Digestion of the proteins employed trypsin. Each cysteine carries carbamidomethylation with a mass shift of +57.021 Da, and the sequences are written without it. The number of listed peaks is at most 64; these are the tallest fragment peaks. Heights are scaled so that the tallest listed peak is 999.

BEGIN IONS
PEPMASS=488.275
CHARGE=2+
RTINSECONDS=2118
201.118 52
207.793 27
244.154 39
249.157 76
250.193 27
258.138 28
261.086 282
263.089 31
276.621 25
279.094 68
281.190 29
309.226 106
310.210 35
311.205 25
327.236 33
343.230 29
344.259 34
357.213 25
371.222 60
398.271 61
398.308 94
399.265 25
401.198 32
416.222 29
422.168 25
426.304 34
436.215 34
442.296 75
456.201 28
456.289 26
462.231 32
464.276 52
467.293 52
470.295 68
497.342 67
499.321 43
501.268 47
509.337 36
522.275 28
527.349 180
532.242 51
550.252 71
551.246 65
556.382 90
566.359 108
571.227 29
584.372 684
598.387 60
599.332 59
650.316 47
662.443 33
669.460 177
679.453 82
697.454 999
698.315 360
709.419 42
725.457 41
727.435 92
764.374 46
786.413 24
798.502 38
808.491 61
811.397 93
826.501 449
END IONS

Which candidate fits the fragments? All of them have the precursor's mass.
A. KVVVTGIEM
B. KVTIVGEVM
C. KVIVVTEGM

(A)
Matched b and y ions stand at 7 for A, 4 for B and 1 for C.

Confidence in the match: 99%
Ion assignments: 697.45 [b7+], 584.37 [b6+], 826.50 [b8+], 261.09 [y2-H2O+], 527.35 [b5+], 669.46 [a7+], 566.36 [b6-H2O+], 309.23 [b3-H2O+], 398.31 [a4+], 550.25 [y5+], 808.49 [b8-H2O+], 532.24 [y5-H2O+], 798.50 [a8+], 509.34 [b5-H2O+], 310.21 [b3-NH3+], 426.30 [b4+], 327.24 [b3+], 401.20 [internal TGIE]